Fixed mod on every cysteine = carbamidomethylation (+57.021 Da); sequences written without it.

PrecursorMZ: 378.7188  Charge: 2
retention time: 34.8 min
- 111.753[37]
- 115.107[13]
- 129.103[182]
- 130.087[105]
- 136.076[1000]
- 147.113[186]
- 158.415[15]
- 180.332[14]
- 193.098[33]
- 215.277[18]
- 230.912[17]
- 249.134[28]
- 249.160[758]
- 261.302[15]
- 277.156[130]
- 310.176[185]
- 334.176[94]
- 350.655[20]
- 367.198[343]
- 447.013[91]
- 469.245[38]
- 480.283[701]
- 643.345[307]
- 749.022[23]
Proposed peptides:
* LYLGYK (prob. 99%)
Chemical formula: C38H57N7O9
Theoretical neutral mass: 755.4218 Da
Precursor error: +1.7 ppm
Share of listed intensity explained: 92%
Measured neutral mass: 755.423 Da
Residues the ladder does not order: none
What each peak is:
| m/z | ion |
|---|---|
| 129.103 | y1-18 |
| 130.087 | y1-17 |
| 136.076 | imm. Y |
| 147.113 | y1 |
| 249.160 | a2 |
| 277.156 | b2 |
| 310.176 | y2 |
| 334.176 | internal YLG |
| 367.198 | y3 |
| 480.283 | y4 |
| 643.345 | y5 |

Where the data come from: The sample was obtained from Homo sapiens. The peptides come from proteins digested with trypsin. For these spectra the fragmentation method was HCD.